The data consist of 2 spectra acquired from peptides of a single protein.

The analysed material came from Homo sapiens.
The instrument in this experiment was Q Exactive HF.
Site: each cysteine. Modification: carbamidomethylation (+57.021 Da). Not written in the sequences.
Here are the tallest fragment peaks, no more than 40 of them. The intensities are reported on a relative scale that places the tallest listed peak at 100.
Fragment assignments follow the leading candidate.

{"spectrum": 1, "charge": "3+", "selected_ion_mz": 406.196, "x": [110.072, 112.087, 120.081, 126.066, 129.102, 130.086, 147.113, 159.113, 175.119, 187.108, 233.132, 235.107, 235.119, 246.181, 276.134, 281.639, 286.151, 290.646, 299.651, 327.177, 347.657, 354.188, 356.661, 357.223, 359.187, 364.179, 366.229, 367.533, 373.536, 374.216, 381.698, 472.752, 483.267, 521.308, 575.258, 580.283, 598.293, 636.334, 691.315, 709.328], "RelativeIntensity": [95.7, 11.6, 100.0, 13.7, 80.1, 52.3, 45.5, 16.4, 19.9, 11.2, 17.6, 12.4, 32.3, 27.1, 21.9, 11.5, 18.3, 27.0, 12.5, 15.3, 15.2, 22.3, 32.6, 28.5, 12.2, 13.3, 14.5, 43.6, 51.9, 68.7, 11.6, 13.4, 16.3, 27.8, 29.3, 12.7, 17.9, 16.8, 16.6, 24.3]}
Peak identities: 147.113 y1 +K; 246.181 y2 +V; 521.308 y4 +FQ; 636.334 y5 +D; 286.151 b2 +ER; 129.102 y1-H2O; 130.086 y1-NH3; 483.267 b4-H3PO4; 598.293 b5-H3PO4; 299.651 b5-H3PO4^2; 373.536 prec-H3PO4^3; 276.134 int. FQ; 112.087 imm R-NH3; 120.081 imm F
Likeliest peptide: ERS[+79.9663]KDFQVK
Confidence: very high
Runners-up: none

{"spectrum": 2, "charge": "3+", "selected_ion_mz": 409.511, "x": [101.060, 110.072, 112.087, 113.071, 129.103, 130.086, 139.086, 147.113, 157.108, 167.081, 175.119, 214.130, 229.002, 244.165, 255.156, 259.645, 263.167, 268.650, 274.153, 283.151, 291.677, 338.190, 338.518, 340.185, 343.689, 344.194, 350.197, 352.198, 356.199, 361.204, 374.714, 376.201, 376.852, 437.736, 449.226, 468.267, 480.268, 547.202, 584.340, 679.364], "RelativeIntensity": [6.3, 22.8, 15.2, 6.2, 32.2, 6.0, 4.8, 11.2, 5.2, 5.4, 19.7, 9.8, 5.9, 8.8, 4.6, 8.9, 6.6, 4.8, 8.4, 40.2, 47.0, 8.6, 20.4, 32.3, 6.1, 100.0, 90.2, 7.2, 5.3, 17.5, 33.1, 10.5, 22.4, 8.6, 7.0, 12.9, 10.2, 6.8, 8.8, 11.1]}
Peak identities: 175.119 y1 +R; 291.677 y5^2; 214.130 b2 +RG; 157.108 y1-H2O; 468.267 y4-NH3; 374.714 y7-H3PO4^2; 283.151 b3-H3PO4; 547.202 b5-H3PO4; 449.226 b8-H3PO4^2; 376.852 prec-H3PO4^3; 112.087 imm R-NH3
Likeliest peptide: RGS[+79.9663]PS[+79.9663]PPRGR
Confidence: very high
Runners-up: none

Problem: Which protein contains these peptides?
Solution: Zinc finger protein 318 (ZNF318, Q5VUA4).